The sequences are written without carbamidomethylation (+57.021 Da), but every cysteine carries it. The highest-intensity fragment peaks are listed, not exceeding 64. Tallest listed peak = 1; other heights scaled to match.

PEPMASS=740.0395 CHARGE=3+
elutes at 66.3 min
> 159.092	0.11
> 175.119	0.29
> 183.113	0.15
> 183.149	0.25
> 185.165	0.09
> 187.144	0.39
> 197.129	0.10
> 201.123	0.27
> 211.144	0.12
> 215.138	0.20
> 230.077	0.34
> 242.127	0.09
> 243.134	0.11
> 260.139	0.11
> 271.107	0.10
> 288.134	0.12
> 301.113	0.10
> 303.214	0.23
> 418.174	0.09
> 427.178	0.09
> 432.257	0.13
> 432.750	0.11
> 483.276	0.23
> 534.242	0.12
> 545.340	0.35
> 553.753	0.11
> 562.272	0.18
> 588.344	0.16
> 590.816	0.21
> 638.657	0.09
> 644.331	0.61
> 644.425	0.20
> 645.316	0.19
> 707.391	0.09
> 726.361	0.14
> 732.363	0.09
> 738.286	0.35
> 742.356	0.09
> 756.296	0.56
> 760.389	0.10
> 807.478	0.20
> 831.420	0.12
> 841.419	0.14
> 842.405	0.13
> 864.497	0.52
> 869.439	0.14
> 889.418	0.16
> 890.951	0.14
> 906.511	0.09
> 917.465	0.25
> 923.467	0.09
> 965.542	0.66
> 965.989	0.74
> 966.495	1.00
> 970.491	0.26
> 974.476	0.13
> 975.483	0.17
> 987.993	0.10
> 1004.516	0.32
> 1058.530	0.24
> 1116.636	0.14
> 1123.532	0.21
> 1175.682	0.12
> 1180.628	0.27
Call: WTPPMNDGGSPITGYVIEKR
How sure: confident
Not ruled out: -
Theoretical neutral mass: 2217.0888 Da; Error: +3.5 ppm; Explained intensity: 46%; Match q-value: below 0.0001; Neutral mass: 2217.097 Da
Peak labels: {"y18^2 iso1": 966.495, "y18^2": 965.989, "y8": 965.542, "y18^3": 644.331, "y7": 864.497, "y4": 545.340, "int. DGG": 230.077, "y1": 175.119, "y17^2": 917.465, "y8^2": 483.276, "y2": 303.214, "y6": 807.478, "y10^2": 588.344, "y3": 432.257, "b2": 288.134, "y10": 1175.682, "y7^2": 432.750, "imm. W": 159.092, "a2": 260.139}

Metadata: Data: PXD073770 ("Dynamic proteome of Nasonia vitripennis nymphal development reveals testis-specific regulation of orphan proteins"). Organism: Nasonia vitripennis. Enzyme: trypsin. Data were collected on Q Exactive HF.